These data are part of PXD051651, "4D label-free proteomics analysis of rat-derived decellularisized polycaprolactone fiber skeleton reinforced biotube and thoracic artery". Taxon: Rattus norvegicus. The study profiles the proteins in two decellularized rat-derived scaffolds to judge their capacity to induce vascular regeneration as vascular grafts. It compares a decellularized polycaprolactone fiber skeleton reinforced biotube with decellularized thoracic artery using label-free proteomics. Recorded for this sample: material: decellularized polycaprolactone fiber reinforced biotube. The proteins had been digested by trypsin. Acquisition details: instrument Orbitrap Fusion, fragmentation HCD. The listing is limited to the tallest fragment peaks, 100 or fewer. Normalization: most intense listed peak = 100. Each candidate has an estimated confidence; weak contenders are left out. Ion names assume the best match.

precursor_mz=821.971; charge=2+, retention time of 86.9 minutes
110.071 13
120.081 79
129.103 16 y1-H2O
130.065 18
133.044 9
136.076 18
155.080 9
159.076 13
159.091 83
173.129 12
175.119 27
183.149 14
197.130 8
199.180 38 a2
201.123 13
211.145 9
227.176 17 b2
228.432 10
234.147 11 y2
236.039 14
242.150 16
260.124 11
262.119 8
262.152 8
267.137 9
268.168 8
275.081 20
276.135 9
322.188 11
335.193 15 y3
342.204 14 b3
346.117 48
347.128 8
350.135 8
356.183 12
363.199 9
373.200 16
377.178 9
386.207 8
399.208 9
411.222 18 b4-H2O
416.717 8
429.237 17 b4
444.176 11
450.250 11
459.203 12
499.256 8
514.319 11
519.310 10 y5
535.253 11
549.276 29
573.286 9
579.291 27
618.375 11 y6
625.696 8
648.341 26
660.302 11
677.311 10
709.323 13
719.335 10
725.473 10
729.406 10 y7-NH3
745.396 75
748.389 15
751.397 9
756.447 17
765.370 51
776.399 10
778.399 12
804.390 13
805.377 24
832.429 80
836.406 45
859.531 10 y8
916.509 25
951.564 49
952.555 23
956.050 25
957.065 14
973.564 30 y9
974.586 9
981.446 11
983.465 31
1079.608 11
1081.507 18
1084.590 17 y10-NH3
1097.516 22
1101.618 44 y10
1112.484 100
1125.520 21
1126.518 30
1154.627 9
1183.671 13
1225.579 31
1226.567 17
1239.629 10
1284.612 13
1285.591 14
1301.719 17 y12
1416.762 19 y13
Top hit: LLDSIQNLQVALTSK
Assignment confidence: confident
Mods: none; Formula: C72H127N19O24; Bonds covered: 10 of 14; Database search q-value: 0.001